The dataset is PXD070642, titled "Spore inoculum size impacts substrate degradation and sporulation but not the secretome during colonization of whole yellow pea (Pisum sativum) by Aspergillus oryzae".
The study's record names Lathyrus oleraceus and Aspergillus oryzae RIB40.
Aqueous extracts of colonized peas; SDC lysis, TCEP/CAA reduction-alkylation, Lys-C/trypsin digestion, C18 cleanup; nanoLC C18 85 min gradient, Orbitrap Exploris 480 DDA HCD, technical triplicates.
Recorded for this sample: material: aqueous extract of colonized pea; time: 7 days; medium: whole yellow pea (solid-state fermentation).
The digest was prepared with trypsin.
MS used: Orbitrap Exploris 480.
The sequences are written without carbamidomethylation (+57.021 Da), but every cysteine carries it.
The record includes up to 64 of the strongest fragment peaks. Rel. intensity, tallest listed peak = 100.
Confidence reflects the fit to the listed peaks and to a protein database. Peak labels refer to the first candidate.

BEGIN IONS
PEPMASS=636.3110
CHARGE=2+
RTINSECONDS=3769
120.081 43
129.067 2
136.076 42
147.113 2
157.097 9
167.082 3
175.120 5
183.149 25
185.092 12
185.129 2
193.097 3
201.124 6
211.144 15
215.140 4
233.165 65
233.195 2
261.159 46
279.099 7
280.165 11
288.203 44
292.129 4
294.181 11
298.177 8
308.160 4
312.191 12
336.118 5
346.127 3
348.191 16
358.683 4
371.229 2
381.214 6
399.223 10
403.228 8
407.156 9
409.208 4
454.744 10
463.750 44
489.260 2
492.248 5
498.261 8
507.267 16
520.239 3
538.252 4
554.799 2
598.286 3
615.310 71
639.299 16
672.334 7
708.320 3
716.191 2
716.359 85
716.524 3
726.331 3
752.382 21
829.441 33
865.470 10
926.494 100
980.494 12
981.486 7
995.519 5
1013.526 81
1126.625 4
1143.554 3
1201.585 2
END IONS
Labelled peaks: imm. F = 120.081; b2 = 129.067; imm. Y = 136.076; y1 = 147.113; b3 = 292.129; y2 = 294.181; int. GYD = 336.118; b4 = 407.156; y3 = 409.208; a5 = 492.248; b5 = 520.239; y4 = 538.252; b6-H2O = 615.310; y5 = 639.299; b7-H2O = 716.359; y6 = 752.382; y7 = 865.470; y8 = 980.494; y9 = 1143.554
Call: AGYDILTEDFK
Certainty: firm, 99%
PTMs: none
Error: -0.5 ppm
Matched intensity: 35%
Cleavages seen: 9 of 10
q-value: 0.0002
Protein's organism: Aspergillus oryzae
Observed mass: 1270.607 Da